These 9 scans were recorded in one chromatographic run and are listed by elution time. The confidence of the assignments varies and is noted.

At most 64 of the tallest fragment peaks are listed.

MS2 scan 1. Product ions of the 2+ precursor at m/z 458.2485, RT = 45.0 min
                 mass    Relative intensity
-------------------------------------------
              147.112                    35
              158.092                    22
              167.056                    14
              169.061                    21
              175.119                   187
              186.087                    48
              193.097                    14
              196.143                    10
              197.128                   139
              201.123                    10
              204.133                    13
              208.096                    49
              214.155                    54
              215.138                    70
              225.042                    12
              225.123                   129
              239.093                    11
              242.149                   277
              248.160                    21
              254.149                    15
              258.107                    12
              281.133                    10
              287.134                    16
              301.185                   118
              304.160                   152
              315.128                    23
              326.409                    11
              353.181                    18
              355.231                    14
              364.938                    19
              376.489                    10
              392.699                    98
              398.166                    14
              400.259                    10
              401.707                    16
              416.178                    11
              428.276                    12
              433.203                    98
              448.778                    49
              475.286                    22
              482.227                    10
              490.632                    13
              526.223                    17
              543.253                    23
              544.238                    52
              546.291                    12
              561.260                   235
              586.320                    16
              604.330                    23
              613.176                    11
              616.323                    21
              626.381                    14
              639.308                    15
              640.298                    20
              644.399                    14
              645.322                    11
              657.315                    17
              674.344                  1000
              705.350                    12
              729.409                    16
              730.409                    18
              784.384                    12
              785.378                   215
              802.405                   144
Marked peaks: {"175.119": "y1 +R", "304.160": "y2 +E", "433.203": "y3 +E", "561.260": "y4 +Q", "281.133": "y4²⁺", "674.344": "y5 +L", "802.405": "y6 +Q", "401.707": "y6²⁺", "242.149": "b2 +LQ", "355.231": "b3 +L", "158.092": "y1-NH3", "287.134": "y2-NH3", "416.178": "y3-NH3", "543.253": "y4-H2O", "544.238": "y4-NH3", "657.315": "y5-NH3", "784.384": "y6-H2O", "785.378": "y6-NH3", "392.699": "y6-H2O²⁺", "225.123": "b2-NH3", "214.155": "a2", "258.107": "int. QE"}
Possible peptides:
  LQLQEER (strong, 95%)
Explained intensity: 73%
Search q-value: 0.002
From protein: Kinesin-like protein KIFC1 (Kifc1, Q5XI63)
Location: 255-261
Species: Rattus norvegicus
Precursor neutral mass: 914.482 Da

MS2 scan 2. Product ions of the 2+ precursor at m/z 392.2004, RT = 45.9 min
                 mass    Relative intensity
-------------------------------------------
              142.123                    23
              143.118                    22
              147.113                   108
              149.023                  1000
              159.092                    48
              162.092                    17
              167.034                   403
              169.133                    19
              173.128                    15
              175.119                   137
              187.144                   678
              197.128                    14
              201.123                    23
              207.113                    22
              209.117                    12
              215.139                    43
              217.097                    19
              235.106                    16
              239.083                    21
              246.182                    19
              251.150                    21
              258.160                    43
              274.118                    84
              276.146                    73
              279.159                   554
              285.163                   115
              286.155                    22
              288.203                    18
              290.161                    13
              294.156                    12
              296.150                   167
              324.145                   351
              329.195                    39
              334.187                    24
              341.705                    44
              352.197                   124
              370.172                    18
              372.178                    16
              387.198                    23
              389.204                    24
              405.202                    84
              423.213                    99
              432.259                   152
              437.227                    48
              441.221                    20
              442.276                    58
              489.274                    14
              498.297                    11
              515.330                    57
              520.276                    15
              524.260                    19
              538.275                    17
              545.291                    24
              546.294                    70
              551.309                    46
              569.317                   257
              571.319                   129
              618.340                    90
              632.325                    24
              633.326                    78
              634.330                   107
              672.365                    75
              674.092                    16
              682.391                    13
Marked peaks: -
Possible peptides: no confident match
Precursor neutral mass: 782.386 Da

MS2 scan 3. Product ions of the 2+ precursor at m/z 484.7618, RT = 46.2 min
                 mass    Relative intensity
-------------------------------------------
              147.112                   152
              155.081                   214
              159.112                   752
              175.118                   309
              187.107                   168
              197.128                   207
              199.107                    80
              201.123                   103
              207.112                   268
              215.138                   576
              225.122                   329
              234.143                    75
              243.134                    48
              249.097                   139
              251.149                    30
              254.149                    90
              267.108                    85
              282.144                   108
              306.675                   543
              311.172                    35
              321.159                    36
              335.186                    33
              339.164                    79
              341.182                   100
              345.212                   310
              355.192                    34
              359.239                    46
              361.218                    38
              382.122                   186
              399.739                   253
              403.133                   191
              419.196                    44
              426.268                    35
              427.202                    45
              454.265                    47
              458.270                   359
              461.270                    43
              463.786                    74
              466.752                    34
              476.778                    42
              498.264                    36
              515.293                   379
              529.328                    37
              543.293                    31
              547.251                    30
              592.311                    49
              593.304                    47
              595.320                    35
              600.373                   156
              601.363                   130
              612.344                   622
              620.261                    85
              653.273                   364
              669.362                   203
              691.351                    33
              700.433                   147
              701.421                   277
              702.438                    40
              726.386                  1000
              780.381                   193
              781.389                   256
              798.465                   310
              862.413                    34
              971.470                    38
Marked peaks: {"175.118": "y1 +R", "361.218": "y3 +SV", "458.270": "y4 +P", "515.293": "y5 +G", "612.344": "y6 +P", "306.675": "y6²⁺", "669.362": "y7 +G", "335.186": "y7²⁺", "726.386": "y8 +G", "243.134": "b2 +EL", "498.264": "y5-NH3", "595.320": "y6-NH3", "225.122": "b2-H2O", "282.144": "b3-H2O", "339.164": "b4-H2O", "215.138": "a2", "155.081": "int. GP", "159.112": "int. SV-CO", "187.107": "int. SV", "341.182": "int. GPSV"}
Possible peptides:
  ELGGPGPSVR (very strong, 99%)
Explained intensity: 55%
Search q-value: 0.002
From protein: Telomerase protein component 1 (Tep1, O08653)
Location: 1848-1857
Species: Rattus norvegicus
Precursor neutral mass: 967.509 Da

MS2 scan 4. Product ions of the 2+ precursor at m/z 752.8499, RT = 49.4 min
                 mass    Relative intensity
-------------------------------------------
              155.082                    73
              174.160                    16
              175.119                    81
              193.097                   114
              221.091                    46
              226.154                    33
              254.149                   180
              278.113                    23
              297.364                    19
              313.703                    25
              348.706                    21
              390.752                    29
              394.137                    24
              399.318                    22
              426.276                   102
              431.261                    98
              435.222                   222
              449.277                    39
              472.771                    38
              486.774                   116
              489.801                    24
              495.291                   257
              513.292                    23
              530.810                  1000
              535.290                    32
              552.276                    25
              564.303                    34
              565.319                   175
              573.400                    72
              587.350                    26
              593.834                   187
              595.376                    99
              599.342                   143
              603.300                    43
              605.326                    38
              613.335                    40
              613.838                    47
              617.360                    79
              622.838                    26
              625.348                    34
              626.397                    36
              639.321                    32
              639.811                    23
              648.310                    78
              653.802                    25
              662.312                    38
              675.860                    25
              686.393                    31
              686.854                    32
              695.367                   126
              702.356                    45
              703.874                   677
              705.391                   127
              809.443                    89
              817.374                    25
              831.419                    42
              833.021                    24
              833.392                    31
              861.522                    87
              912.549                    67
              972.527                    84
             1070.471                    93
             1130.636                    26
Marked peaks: -
Possible peptides: unidentified
Precursor neutral mass: 1503.685 Da

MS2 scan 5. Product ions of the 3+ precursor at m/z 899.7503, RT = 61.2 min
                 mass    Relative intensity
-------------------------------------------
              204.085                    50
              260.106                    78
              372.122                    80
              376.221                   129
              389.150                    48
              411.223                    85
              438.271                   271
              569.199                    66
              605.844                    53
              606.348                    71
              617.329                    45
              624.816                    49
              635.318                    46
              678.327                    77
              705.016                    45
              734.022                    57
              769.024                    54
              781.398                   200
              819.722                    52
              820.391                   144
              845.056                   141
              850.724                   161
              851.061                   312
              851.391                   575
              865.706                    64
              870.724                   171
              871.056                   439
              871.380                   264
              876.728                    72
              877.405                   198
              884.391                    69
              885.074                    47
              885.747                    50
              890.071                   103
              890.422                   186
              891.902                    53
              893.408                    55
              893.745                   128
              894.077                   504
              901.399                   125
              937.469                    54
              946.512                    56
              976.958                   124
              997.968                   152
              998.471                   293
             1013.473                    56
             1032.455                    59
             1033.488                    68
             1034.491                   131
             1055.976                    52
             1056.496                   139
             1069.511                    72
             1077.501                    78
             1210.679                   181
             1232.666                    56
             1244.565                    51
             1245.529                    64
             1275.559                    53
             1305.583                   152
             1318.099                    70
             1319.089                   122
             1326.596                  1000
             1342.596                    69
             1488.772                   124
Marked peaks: -
Possible peptides: unknown
Precursor neutral mass: 2696.229 Da

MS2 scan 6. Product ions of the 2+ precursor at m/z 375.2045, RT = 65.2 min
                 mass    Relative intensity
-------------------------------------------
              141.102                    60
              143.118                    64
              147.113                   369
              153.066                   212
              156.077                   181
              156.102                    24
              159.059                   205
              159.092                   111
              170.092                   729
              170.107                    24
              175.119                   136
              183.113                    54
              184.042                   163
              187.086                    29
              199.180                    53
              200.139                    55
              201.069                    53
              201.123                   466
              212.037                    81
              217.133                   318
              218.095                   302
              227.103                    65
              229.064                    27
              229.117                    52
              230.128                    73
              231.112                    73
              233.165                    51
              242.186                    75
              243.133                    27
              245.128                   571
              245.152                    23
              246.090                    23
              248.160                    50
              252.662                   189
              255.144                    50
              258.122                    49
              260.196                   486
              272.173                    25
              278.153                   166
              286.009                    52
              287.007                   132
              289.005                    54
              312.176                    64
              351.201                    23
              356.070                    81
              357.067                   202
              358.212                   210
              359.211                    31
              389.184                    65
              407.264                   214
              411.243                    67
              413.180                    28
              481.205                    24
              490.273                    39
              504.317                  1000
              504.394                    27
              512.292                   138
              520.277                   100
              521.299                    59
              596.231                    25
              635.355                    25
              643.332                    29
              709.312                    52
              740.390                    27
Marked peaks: -
Possible peptides: unidentified
Precursor neutral mass: 748.394 Da

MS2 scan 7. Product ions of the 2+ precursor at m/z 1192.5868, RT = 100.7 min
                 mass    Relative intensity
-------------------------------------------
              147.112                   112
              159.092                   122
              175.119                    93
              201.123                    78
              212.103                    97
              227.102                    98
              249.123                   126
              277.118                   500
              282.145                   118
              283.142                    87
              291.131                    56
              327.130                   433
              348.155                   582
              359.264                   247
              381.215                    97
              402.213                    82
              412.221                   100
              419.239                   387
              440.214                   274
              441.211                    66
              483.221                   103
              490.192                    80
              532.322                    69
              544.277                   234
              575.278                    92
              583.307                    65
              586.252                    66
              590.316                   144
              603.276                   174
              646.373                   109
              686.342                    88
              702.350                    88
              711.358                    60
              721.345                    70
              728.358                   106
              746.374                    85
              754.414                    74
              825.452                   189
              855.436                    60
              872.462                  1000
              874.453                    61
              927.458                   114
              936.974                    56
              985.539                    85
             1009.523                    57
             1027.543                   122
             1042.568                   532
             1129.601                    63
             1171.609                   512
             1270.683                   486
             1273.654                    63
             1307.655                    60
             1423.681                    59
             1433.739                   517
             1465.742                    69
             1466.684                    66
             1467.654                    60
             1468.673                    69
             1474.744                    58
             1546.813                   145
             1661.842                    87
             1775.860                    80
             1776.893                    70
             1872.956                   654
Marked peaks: -
Possible peptides: no confident match
Precursor neutral mass: 2383.159 Da

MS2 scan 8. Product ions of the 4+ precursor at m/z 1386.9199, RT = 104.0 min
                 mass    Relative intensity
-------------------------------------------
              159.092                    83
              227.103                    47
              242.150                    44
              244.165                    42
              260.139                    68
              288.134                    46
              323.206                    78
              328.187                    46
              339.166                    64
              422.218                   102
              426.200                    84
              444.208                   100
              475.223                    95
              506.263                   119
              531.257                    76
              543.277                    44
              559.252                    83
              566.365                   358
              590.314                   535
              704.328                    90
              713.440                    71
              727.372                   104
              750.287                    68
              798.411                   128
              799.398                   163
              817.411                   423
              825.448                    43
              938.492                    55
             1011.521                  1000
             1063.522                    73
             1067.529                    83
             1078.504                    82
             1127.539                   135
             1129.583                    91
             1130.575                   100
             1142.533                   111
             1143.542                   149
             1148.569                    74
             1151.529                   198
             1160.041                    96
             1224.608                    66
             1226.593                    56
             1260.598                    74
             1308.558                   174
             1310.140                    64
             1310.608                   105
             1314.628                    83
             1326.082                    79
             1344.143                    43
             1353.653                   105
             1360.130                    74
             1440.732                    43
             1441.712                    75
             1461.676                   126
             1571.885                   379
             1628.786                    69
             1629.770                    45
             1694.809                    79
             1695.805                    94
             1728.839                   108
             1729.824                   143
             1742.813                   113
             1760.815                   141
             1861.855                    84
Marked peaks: -
Possible peptides: no peptide assigned
Precursor neutral mass: 5543.650 Da

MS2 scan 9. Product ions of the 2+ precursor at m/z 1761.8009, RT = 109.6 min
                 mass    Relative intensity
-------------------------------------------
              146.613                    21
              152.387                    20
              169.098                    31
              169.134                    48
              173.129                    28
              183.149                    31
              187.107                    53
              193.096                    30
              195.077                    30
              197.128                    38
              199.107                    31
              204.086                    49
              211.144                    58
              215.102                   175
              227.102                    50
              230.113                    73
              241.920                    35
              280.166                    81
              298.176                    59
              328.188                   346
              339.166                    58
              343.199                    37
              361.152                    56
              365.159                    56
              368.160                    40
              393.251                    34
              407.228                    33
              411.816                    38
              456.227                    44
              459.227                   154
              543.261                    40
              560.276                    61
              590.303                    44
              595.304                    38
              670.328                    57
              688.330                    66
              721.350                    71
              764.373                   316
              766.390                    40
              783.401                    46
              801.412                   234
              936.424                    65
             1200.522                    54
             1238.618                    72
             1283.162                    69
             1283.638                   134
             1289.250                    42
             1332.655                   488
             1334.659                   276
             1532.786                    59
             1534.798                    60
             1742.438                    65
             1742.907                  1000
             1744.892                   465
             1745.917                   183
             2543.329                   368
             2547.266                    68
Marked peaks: -
Possible peptides: not identified
Precursor neutral mass: 3521.587 Da

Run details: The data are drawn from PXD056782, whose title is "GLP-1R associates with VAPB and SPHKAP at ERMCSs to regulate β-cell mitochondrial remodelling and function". The sample is from Rattus norvegicus. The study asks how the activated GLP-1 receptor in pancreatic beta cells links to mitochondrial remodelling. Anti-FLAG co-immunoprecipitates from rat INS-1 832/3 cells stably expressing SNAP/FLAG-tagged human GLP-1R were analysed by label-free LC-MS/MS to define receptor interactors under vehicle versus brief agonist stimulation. The peptides result from digestion with trypsin. Spectra were acquired by HCD fragmentation; the instrument was Q Exactive.